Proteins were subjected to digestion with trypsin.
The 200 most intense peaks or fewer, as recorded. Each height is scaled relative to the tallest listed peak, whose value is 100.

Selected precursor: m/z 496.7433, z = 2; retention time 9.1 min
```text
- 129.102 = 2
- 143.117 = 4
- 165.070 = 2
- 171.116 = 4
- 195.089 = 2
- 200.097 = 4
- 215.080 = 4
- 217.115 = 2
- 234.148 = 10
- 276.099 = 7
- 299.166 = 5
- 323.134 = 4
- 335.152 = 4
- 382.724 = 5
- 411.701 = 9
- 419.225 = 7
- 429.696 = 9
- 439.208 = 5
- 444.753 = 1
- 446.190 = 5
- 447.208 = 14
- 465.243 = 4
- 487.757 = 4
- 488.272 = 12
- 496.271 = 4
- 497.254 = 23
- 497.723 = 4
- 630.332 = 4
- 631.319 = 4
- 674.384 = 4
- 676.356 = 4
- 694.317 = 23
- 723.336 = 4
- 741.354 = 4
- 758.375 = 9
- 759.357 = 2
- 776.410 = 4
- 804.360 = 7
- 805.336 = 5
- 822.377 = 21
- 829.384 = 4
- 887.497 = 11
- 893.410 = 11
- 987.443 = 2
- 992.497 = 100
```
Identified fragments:
y6	694.317
y7	822.377
y8++	447.208
y8	893.410
y2	234.148
y7-CH4SO	758.375
y7-H2O	804.360
y4	419.225
b3	299.166
y7-NH3	805.336
a2	143.117
b2	171.116
b7	759.357
y1-H2O	129.102
y2-NH3	217.115
Candidate: VAQM[Oxidation]QGQSK, very high, 99%
Precursor error: -3.7 ppm
Bond coverage: 5 of 8
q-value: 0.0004
Order taken from the database: M4-Q5, G6-Q7, S8-K9